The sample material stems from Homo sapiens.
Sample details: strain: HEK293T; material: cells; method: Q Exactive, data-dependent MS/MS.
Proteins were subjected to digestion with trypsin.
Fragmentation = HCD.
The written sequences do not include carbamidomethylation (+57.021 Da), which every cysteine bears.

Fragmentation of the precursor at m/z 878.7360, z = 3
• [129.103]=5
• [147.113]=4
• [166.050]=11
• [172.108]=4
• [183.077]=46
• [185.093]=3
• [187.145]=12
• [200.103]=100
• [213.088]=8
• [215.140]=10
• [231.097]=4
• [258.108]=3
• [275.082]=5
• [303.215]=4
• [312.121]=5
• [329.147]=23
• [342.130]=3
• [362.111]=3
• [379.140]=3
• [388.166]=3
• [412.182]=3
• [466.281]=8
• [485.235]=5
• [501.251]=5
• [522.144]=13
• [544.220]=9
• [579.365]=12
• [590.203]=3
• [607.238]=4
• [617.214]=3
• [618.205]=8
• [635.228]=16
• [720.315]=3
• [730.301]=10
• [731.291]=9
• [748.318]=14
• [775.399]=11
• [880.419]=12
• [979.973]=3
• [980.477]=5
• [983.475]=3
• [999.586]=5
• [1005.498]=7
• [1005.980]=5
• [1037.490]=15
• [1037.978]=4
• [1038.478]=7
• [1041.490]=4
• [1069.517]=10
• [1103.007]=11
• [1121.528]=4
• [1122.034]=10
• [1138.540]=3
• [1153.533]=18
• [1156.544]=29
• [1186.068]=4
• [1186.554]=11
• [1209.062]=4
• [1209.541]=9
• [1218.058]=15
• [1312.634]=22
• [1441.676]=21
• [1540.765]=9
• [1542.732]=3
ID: AQETMDSLAM[Oxidation]VEGVSSCQDLYRK
Probability correct: 99%
Lower-ranked matches: none close
Chemical formula: C107H176N30O41S3
Calculated mass: 2633.1771 Da
Precursor mass error: +3.4 ppm
Bonds covered: 14 of 22
Protein: Dynein axonemal assembly factor 5 (DNAAF5, Q86Y56)
Position in protein: 539-561
Organism: Homo sapiens
Observed mass: 2633.186 Da
Assigned peaks: y1-H2O = 129.103, y1 = 147.113, a2 = 172.108, b2-NH3 = 183.077, b2 = 200.103, internal ET-H2O = 213.088, internal ET = 231.097, internal QE = 258.108, y2 = 303.215, b3-NH3 = 312.121, b3 = 329.147, b4-H2O = 412.182, y3 = 466.281, y4 = 579.365, y17^2+ = 979.973, y17^2+ isotope = 980.477, y18^2+ = 1037.490, y8 = 1069.517, y19^2+ = 1103.007, y20-CH4SO^2+ = 1121.528, y20-CH4SO^2+ isotope = 1122.034, y9-H2O = 1138.540, y20^2+ = 1153.533, y9 = 1156.544, y21-H2O^2+ = 1209.062, y21-NH3^2+ = 1209.541, y21^2+ = 1218.058, y11 = 1312.634, y12 = 1441.676, y13 = 1540.765